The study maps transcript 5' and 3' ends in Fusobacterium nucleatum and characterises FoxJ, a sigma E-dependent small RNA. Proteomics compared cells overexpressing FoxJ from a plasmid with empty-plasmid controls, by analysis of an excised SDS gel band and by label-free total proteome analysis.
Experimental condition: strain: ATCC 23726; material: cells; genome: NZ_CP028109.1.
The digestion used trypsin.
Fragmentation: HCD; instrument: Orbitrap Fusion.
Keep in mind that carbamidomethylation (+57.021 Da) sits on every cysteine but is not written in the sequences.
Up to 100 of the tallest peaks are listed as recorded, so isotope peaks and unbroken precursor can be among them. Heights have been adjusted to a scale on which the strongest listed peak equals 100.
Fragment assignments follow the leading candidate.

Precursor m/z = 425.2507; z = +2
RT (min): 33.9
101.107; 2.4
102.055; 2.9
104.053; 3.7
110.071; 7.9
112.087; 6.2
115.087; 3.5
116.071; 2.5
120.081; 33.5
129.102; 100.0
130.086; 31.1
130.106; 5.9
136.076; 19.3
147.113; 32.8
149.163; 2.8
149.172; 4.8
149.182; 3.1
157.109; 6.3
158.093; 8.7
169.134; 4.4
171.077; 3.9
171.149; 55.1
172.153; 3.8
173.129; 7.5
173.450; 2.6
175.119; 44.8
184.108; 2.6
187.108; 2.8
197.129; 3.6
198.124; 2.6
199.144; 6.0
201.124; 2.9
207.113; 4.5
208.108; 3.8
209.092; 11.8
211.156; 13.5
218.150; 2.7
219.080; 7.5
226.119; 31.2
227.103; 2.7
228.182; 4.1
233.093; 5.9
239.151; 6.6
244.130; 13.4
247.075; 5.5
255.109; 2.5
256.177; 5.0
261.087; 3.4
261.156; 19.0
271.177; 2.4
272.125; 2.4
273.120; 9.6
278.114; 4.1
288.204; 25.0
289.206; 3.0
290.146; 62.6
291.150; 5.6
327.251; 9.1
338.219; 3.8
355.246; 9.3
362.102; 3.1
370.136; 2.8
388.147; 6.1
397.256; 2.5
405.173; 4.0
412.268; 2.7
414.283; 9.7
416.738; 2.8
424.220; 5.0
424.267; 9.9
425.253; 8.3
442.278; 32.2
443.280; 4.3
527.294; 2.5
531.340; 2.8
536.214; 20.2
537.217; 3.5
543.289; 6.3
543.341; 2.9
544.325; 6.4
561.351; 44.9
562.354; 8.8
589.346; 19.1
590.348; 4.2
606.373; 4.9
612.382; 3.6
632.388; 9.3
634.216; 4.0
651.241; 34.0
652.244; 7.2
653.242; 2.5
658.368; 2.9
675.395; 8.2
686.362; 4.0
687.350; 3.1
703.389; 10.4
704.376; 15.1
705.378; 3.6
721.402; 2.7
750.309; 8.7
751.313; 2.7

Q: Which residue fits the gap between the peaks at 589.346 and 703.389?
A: With a residue mass of 114.043, asparagine (N) matches the gap of 114.043.

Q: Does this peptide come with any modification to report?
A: No, none.

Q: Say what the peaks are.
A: 147.113: y1 +K | 261.156: y2 +N | 256.177: b2 +RV | 355.246: b3 +V | 442.278: b4 +S | 589.346: b5 +F | 703.389: b6 +N | 129.102: y1-H2O | 130.086: y1-NH3 | 244.130: y2-NH3 | 239.151: b2-NH3 | 338.219: b3-NH3 | 686.362: b6-NH3 | 228.182: a2 | 327.251: a3 | 414.283: a4 | 561.351: a5 | 675.395: a6 | 416.738: precursor-NH3++ | 425.253: precursor++ | 101.107: K immonium | 112.087: R-NH3 immonium | 120.081: F immonium | 130.106: y1-H2O isotope | 443.280: b4 isotope | 562.354: a5 isotope | 590.348: b5 isotope

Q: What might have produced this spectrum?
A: RVVSFNK (98%)

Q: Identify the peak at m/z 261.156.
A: Assignment for m/z 261.156: y2, i.e. the last 2 residues (NK), charge 1+.

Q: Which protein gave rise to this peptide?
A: DUF4299 domain-containing protein (HMPREF0397_1356, D5RDS1), residues 171 to 177.

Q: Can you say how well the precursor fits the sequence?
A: We calculate m/z 425.2507, so the error is 0.0 ppm.

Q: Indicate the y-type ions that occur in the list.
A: y1 and y2.